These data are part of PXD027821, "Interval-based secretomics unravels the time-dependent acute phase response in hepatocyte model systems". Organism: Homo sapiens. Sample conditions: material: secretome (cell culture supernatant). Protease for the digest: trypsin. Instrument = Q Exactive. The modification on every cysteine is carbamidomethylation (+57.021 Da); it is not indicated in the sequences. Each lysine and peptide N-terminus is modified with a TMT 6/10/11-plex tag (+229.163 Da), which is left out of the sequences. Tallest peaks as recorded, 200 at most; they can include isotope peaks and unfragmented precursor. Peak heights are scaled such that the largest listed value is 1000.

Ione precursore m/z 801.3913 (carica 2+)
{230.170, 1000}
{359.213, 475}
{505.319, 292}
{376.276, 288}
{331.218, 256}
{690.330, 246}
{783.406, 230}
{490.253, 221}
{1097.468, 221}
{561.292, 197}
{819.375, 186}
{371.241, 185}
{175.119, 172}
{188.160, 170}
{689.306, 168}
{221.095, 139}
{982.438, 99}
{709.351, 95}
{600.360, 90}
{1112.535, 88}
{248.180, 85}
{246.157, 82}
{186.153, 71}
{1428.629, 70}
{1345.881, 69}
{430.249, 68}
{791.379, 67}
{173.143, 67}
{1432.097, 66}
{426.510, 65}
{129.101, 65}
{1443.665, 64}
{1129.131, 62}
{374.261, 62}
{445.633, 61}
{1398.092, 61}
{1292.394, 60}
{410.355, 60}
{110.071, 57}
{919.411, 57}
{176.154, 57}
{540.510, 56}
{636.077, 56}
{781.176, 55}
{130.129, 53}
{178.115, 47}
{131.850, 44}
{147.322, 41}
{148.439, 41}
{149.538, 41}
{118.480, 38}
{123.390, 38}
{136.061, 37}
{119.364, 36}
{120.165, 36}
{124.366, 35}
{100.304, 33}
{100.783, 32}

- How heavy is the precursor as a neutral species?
  Take the m/z, subtract 1.00728, multiply what remains by 2, and you get 1600.768 Da.

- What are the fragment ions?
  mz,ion
376.276,y1
505.319,y2
783.406,y4
1112.535,y7
359.213,b1
490.253,b2
561.292,b3
690.330,b4
819.375,b5
982.438,b6
1097.468,b7
331.218,a1
791.379,a5
230.170,whole tag
130.129,reporter

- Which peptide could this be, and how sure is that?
  #1 EMAEEYDEK (99%)

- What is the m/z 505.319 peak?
  m/z 505.319 is assigned as y2, that is, the last 2 residues (EK), charge 1+.

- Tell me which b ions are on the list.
  b1, b2, b3, b4, b5, b6 and b7.

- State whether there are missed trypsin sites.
  Zero missed sites.